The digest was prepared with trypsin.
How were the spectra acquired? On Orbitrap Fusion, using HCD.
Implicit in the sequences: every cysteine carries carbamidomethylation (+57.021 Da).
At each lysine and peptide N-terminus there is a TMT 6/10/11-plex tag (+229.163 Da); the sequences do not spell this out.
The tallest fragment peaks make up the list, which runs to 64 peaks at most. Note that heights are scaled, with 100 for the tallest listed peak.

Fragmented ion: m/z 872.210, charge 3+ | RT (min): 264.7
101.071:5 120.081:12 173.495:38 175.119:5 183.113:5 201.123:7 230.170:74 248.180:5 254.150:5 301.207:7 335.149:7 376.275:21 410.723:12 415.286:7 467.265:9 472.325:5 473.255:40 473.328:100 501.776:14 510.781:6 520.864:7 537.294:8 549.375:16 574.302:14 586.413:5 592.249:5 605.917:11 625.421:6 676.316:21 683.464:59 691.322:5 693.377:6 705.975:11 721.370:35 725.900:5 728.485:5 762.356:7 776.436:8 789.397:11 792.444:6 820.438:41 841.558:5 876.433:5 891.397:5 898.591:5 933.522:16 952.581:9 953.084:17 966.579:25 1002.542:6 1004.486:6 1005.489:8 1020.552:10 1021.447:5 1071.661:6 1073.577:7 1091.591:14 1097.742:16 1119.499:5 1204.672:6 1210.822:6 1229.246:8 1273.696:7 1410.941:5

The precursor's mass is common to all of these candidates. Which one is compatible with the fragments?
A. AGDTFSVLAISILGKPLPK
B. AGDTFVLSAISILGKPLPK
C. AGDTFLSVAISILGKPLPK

Final answer: B, AGDTFVLSAISILGKPLPK. Matches among the b and y ions: 20 for A, 22 for B and 20 for C.

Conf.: 99%
Identified fragments: y1 376.28, y2 473.33, y3 586.41, y4 683.46, y5++ 520.86, y6 1097.74, y6++ 549.38, y7 1210.82, y7++ 605.92, y9 1410.94, y9++ 705.98, y12++ 841.56, b1 301.21, b3 473.26, b4 574.30, b5 721.37, b6 820.44, b7 933.52, b8 1020.55, b9 1091.59, b10 1204.67, b15++ 966.58, b8-H2O 1002.54, b9-H2O 1073.58, b11-H2O 1273.70, a5 693.38, a6 792.44, LS-H2O internal 183.11, LS internal 201.12, GK internal 415.29, LGKP internal 625.42, imm. F 120.08, whole tag 230.17